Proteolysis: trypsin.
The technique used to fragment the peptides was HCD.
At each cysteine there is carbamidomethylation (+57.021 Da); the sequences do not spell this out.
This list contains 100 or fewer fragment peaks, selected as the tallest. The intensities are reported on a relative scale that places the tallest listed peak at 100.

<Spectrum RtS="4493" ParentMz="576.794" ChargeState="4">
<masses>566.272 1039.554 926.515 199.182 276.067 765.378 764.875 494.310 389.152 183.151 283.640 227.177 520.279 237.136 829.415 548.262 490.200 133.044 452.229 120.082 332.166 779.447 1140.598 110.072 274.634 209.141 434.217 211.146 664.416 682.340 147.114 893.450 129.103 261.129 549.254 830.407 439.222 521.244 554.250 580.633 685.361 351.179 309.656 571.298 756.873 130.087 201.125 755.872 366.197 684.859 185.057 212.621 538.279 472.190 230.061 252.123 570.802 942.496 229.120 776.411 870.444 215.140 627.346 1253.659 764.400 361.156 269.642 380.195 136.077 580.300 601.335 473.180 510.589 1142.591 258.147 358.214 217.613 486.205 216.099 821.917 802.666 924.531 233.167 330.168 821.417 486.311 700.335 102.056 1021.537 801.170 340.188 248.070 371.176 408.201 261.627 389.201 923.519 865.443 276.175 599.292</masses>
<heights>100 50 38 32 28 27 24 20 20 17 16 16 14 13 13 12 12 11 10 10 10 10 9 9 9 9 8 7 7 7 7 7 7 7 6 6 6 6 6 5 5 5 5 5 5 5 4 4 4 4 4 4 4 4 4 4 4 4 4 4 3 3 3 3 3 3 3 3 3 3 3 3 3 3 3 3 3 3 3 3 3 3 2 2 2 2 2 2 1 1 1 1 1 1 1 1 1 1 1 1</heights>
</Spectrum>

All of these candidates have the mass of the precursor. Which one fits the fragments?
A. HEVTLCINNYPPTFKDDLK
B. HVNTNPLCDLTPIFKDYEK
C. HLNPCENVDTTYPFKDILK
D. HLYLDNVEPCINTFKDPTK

Candidate B. The b and y ion matches total 2 for A, 22 for B, 1 for C and 1 for D.

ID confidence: 99%
Fragment annotation:
y1 147.114
y3 439.222
y4 554.250
y5 682.340
y6 829.415
y7 942.496
y8 1039.554
y8++ 520.279
y9 1140.598
y9++ 570.802
y10++ 627.346
y11++ 684.859
y12++ 764.875
y13++ 821.417
y14+++ 580.300
b2 237.136
b3 351.179
b4 452.229
b5 566.272
b5++ 283.640
b6++ 332.166
b7 776.411
y1-H2O 129.103
y1-NH3 130.087
y2-H2O 258.147
y8-H2O 1021.537
y12-H2O++ 755.872
b4-H2O 434.217
b4-H2O++ 217.613
b5-H2O 548.262
b5-H2O++ 274.634
b7-NH3++ 380.195
a2 209.141
a5 538.279
internal-PL-CO 183.151
internal-DL-CO 201.125
internal-PL 211.146
internal-LT 215.140
internal-NT 216.099
internal-DL 229.120
internal-CD-CO 248.070
internal-CD 276.067
internal-FK 276.175
internal-DLT 330.168
internal-PIF 358.214
internal-PLC 371.176
internal-LCD 389.152
internal-PLCD 486.205
internal-PIFK 486.311
internal-CDLT 490.200
internal-PLCDL 599.292
internal-PIFKD 601.335
internal-PLCDLT 700.335
internal-PIFKDY 764.400
immonium E 102.056
immonium H 110.072
immonium F 120.082
immonium C(cam) 133.044
immonium Y 136.077
y9++ isotope 571.298
y14+++ isotope 580.633
y11++ isotope 685.361
y12++ isotope 765.378
y13++ isotope 821.917